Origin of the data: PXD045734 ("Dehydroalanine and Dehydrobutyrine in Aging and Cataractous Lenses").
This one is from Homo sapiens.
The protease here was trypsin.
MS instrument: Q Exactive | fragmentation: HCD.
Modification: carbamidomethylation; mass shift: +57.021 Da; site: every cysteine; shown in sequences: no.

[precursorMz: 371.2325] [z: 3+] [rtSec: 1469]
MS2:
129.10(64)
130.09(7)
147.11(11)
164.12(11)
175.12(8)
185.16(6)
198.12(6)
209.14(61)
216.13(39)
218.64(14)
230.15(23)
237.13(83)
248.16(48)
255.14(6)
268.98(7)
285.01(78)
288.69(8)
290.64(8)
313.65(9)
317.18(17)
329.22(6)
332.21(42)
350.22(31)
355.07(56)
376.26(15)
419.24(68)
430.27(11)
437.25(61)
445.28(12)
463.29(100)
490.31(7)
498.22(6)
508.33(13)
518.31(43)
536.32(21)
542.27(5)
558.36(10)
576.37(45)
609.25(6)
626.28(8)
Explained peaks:
147.11 y1 +K
248.16 y2 +T
376.26 y3 +K
463.29 y4 +S
576.37 y5 +L
288.69 y5(2+)
237.13 b2 +HV
350.22 b3 +L
437.25 b4 +S
536.32 b5 +V
129.10 y1-18
130.09 y1-17
230.15 y2-18
445.28 y4-18
558.36 y5-18
329.22 y6-18(2+)
332.21 b3-18
419.24 b4-18
518.31 b5-18
209.14 a2
508.33 a5
198.12 int. SK-18
216.13 int. SK
317.18 int. SKT
430.27 int. LSKT
Top candidate: HVLSVLSKTK, probability 99%
Formula: C50H90N14O14; Monoisotopic mass: 1110.6761 Da; Intensity explained: 78%; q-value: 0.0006; From protein: Glutathione synthetase (GSS, P48637); Location: 165-174; Organism: Homo sapiens; Measured neutral mass: 1110.676 Da